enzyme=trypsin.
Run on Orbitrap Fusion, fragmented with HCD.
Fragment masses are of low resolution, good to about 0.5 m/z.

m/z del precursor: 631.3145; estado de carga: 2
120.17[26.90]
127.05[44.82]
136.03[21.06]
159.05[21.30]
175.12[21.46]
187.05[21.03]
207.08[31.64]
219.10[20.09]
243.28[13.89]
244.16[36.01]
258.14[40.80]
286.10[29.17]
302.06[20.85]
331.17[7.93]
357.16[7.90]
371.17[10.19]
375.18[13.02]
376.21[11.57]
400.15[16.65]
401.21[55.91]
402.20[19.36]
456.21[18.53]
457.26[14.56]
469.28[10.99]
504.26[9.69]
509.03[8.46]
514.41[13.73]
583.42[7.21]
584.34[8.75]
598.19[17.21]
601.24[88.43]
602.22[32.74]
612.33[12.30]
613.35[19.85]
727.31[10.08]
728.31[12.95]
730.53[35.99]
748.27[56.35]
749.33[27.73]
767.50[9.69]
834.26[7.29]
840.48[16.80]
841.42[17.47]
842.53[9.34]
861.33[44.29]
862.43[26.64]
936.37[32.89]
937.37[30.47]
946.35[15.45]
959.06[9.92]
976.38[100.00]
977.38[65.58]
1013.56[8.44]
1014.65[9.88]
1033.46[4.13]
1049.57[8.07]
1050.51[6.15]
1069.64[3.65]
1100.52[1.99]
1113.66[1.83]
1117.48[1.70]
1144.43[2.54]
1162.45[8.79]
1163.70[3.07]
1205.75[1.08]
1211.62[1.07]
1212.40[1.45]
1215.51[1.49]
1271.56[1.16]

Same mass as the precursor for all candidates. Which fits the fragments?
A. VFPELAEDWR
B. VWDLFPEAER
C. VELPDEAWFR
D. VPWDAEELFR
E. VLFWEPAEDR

B. Matched b and y ions: 2 for A, 11 for B, 3 for C, 2 for D and 3 for E.

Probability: 99%
Matched peaks:
imm F: 120.17
imm W: 159.05
y1: 175.12
a2: 258.14
b2: 286.10
y3-H2O: 357.16
y3: 375.18
b3: 401.21
b3 iso1: 402.20
y4: 504.26
y5-H2O: 583.42
y5: 601.24
y5 iso1: 602.22
y6: 748.27
y6 iso1: 749.33
y7: 861.33
y7 iso1: 862.43
y8: 976.38
y8 iso1: 977.38
b9-H2O: 1069.64
y9-H2O: 1144.43
y9: 1162.45